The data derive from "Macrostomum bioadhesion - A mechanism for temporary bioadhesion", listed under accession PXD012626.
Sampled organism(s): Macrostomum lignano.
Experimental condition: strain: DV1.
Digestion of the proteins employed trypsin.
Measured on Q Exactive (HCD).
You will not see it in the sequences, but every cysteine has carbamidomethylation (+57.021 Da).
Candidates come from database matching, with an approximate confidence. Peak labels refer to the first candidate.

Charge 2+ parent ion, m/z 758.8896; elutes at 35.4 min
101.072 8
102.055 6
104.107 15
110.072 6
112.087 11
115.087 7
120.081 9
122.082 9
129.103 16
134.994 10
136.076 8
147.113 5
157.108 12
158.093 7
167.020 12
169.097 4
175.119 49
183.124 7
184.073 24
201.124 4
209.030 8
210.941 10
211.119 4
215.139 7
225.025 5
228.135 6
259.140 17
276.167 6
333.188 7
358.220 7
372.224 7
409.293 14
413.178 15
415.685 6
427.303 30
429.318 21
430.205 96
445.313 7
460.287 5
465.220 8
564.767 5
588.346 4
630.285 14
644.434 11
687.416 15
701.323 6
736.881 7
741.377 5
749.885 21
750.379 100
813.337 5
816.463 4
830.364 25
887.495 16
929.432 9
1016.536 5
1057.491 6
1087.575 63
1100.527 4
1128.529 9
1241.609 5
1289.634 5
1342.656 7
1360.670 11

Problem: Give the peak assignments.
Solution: 175.119 y1, 276.167 y2, 460.287 y4, 588.346 y5, 687.416 y6, 816.463 y7, 887.495 y8, 1016.536 y9, 1087.575 y10, 1289.634 y12, 1360.670 y13, 430.205 b4, 630.285 b6, 701.323 b7, 830.364 b8, 415.685 b8 2+, 929.432 b9, 465.220 b9 2+, 1057.491 b10, 1128.529 b11, 564.767 b11 2+, 1241.609 b12, 1342.656 b13, 157.108 y1-H2O, 158.093 y1-NH3, 259.140 y2-NH3, 372.224 y3-NH3, 211.119 b2-NH3, 413.178 b4-NH3, 813.337 b8-NH3, 1100.527 a11, 749.885 precursor-H2O 2+, 750.379 precursor-NH3 2+, 215.139 int. LT, 228.135 int. VQ, 101.072 Q immonium, 102.055 E immonium, 112.087 R-NH3 immonium

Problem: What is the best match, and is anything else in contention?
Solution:
  RASDAEAEVQALTR (very high)

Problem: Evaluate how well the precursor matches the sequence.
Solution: Since the calculated m/z is 758.8893, the error works out to +0.3 ppm.

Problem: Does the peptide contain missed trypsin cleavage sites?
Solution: 1 missed: after R1.

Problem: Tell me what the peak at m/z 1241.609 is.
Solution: Ion: b12. m/z: 1241.609. Corresponds to the first 12 residues (RASDAEAEVQAL), charge 1+.